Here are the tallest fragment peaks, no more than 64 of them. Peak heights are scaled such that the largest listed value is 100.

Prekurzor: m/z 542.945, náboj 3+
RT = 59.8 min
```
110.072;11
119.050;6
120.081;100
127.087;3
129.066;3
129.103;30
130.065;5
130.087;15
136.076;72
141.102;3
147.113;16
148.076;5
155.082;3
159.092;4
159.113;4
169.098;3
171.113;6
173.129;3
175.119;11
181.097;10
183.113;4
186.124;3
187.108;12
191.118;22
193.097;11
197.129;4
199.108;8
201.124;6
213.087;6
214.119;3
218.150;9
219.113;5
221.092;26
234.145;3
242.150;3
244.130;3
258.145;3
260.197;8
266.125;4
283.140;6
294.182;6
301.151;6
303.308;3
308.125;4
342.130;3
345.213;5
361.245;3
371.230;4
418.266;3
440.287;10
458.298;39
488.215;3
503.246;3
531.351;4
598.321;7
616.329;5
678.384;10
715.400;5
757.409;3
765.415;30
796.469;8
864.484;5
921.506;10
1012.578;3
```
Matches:
  FADGPDEVHQLTVAK, probability 99%
Modified residues: none
Chemical formula: C72H111N19O24
Calculated mass: 1625.8049 Da
Matched intensity: 37%
Backbone bonds with an ion: 8 of 14
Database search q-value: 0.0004
Organism: Mus musculus
Precursor neutral mass: 1625.813 Da
Labelled peaks: 147.113 [y1], 218.150 [y2], 159.113 [y3 2+], 418.266 [y4], 531.351 [y5], 796.469 [y7], 219.113 [b2], 488.215 [b5], 129.103 [y1-H2O], 130.087 [y1-NH3], 201.124 [y2-NH3], 191.118 [a2], 342.130 [int(PDE)], 110.072 [imm(H)], 120.081 [imm(F)]
Likely interfering peptide: YGVSGYPTLK, 2+, precursor 542.79. Ions: 221.092 [b2], 260.197 [y2], 361.245 [y3], 458.298 [y4], 678.384 [y6], 765.415 [y7], 864.484 [y8], 921.506 [y9]

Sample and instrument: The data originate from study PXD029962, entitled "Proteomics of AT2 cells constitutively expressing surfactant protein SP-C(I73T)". The biological material was derived from Mus musculus. Sample conditions: strain: C57BL/6J; material: isolated lung alveolar type 2 cells; genotype: wild type (WT/CreERT). Enzyme: trypsin. Setup: Q Exactive HF, HCD.